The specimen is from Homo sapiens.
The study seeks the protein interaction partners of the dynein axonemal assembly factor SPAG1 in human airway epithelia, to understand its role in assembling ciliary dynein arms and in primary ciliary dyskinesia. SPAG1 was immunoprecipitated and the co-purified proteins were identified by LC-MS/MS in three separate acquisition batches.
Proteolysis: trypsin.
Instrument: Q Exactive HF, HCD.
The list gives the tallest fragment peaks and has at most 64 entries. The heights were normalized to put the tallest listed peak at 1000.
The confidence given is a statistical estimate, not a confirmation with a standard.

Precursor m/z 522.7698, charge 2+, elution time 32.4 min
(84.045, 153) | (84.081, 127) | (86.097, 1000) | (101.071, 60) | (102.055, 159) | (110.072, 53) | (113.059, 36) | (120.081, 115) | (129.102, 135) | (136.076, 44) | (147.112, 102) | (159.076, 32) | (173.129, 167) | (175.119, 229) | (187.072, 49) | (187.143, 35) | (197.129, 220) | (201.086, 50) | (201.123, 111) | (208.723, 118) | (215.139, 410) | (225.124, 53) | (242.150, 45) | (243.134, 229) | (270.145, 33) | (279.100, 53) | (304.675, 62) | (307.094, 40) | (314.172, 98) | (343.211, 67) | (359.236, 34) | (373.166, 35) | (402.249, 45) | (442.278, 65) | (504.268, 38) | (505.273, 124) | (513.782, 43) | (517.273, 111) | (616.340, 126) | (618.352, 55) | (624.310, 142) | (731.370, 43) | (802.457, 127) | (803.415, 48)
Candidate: EIADVDNLR
Reliability: very high, 99%
Molecular formula: C43H73N13O17
Calculated mass: 1043.5247 Da
Error: +0.3 ppm
Cleavages seen: 6 of 8
Protein match: Dynein axonemal heavy chain 7 (DNAH7, Q8WXX0)
Protein positions: 2285-2293
Protein's organism: Homo sapiens
Observed mass: 1043.525 Da
Marked peaks:
| m/z | ion |
|---|---|
| 84.045 | immonium E-H2O |
| 86.097 | immonium L/I |
| 102.055 | a1 |
| 159.076 | internal AD-CO |
| 175.119 | y1 |
| 187.072 | internal AD |
| 215.139 | a2 |
| 225.124 | b2-H2O |
| 243.134 | b2 |
| 314.172 | b3 |
| 402.249 | y3 |
| 517.273 | y4 |
| 616.340 | y5 |
| 731.370 | y6 |